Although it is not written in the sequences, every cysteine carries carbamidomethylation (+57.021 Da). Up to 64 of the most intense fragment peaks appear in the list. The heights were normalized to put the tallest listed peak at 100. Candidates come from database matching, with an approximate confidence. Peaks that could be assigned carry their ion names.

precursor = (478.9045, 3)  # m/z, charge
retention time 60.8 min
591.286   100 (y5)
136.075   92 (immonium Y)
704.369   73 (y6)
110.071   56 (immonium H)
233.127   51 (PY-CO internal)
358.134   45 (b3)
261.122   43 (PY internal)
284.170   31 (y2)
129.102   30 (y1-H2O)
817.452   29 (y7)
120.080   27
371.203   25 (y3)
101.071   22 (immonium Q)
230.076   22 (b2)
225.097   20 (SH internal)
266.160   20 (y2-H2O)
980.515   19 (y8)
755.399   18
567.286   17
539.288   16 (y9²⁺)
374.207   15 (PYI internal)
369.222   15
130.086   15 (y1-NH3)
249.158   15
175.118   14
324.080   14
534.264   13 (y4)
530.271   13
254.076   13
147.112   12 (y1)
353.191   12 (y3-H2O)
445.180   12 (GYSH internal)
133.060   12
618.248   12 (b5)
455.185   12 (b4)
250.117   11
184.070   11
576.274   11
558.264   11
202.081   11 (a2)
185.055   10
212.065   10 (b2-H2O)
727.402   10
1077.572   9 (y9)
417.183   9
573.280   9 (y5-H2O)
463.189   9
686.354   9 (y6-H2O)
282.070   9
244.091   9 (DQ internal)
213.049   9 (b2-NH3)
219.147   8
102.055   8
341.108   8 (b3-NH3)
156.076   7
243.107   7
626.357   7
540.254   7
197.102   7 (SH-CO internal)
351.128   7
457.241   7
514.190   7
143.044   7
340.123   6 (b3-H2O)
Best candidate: NDQPYILGYSHK
Probability: 99%
Mods: none
Elemental formula: C65H95N17O20
Monoisotopic mass: 1433.6939 Da
Share of listed intensity explained: 73%
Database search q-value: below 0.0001
Observed mass: 1433.692 Da

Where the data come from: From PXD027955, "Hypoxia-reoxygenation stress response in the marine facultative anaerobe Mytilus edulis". Organism: Mytilus edulis. Conditions of this sample: material: digestive gland mitochondria; extract: phosphoprotein enrichment; treatment: normoxic control. Enzyme: trypsin. Instrument for these spectra: Q Exactive.